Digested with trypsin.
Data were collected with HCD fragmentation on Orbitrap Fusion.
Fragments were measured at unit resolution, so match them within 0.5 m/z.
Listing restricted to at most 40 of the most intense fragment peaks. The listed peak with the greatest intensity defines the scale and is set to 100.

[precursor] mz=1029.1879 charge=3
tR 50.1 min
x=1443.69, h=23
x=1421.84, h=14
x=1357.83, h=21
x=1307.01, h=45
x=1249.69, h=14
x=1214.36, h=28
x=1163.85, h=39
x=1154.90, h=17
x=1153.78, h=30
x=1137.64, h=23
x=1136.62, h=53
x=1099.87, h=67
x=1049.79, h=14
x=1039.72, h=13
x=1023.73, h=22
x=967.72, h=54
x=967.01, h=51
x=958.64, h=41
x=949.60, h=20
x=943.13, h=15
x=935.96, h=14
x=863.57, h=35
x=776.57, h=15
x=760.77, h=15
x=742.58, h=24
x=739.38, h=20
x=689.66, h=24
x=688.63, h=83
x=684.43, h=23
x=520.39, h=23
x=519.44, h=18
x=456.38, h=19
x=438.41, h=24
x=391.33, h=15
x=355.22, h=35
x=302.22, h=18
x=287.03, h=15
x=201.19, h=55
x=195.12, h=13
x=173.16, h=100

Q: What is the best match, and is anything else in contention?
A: TVTATGQTKPPAPGQTQGDISSVSQEQMLK (confidence 99%)

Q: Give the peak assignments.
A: 391.33 = y_3 | 519.44 = y_4 | 776.57 = y_6 | 863.57 = y_7 | 1049.79 = y_9 | 1136.62 = y_10 | 1249.69 = y_11 | 1421.84 = y_13 | 967.01 = y_18 2+ | 1099.87 = y_21 2+ | 1163.85 = y_22 2+ | 1214.36 = y_23 2+ | 1307.01 = y_25 2+ | 1443.69 = y_28 2+ | 201.19 = b_2 | 302.22 = b_3 | 1153.78 = b_12 | 355.22 = b_4-H2O | 456.38 = b_5-H2O | 742.58 = b_8-H2O | 173.16 = a_2 | 1137.64 = y_10 isotope | 1154.90 = b_12 isotope

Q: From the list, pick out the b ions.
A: b2, b3 and b12.

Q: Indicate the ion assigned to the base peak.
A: It is a_2 at m/z 173.16: the first 2 residues (TV), charge 1+, minus CO.